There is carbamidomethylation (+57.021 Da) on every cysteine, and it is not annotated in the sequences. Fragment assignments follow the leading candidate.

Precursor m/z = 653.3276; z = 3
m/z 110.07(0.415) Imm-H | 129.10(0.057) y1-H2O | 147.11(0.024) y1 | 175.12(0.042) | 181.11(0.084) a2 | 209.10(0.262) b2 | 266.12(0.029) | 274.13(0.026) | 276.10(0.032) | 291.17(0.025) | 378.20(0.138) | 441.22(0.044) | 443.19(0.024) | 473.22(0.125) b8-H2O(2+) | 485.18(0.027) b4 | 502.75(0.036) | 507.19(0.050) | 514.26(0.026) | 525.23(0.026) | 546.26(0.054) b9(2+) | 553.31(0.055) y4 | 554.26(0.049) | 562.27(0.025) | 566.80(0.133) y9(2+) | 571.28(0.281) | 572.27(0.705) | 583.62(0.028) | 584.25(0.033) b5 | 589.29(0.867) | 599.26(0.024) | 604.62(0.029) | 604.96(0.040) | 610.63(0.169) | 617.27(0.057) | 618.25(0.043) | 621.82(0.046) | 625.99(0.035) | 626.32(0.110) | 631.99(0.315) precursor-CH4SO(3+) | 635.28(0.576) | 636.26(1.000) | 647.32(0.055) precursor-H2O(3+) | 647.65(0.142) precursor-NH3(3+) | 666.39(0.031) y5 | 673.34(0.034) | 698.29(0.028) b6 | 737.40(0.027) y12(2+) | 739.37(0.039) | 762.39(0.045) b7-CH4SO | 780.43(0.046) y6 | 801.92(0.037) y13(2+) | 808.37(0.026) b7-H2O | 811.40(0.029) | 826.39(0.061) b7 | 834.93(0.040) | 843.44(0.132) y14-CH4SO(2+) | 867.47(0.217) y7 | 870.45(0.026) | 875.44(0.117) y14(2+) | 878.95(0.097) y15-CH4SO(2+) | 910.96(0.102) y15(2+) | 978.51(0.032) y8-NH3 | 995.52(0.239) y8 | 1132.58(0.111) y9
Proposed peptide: HAM[+15.9949]EVNKHQSNISYRK
Confidence: 99%
Molecular formula: C82H132N28O26S
Matched intensity: 40%
From protein: Nebulette (NEBL, O76041)
Organism: Homo sapiens
Observed mass: 1956.961 Da

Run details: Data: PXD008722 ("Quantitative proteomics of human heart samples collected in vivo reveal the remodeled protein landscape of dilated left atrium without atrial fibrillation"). The material is from Homo sapiens. The sample: material: right atrium biopsy; clinical group: mitral valve regurgitation; fraction: 10. The enzyme used for digestion was trypsin. Measured on Q Exactive (HCD).